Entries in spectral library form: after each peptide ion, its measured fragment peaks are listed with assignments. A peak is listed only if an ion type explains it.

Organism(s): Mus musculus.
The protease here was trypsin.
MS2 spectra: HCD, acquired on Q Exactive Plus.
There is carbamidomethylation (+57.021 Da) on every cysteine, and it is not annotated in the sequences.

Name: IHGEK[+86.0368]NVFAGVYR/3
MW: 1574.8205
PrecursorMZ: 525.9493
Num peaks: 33
110.071 13 immonium H
120.081 84 immonium F
136.076 22 immonium Y
158.092 6 y1-NH3
175.119 24 y1
219.112 6 b4(2+)
223.155 4 a2
228.134 7 int(AGV)
251.151 28 b2
276.134 12 int(FAG)
308.169 11 b3
317.172 10 b5-H2O(2+)
321.156 25 y2-NH3
326.175 8 b5(2+)
329.184 6 int(K[+86.0368]N)
338.184 12 y2
374.197 5 b6-H2O(2+)
383.197 15 b6(2+)
432.733 8 b7(2+)
437.215 9 b4
477.247 5 y4-NH3
494.273 74 y4
515.244 4 int(GEK[+86.0368]N)
565.311 100 y5
633.332 7 b5-H2O
651.348 16 b5
712.381 97 y6
748.368 5 b6-NH3
765.394 62 b6
811.440 6 y7
836.464 11 a7
847.443 4 b7-NH3
864.460 29 b7
How sure: 90%

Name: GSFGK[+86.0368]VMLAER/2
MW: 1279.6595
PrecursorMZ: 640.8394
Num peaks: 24
120.081 100 immonium F
158.093 3 y1-NH3
175.119 24 y1
205.098 4 int(FG)
272.162 10 int(GK[+86.0368])
274.119 9 b3-H2O
286.215 4 int(K[+86.0368]V-CO)
287.137 3 y2-NH3
304.164 5 y2
314.209 3 int(K[+86.0368]V)
349.154 3 b4
358.174 5 y3-NH3
371.229 4 int(GK[+86.0368]V)
375.200 17 y3
419.231 12 int(FGK[+86.0368])
488.286 17 y4
545.274 3 b5-H2O
602.301 3 y5-NH3
619.325 61 y5
718.394 75 y6
932.525 19 y7
971.534 5 y8-H2O
989.548 52 y8
1136.611 4 y9
How sure: 90%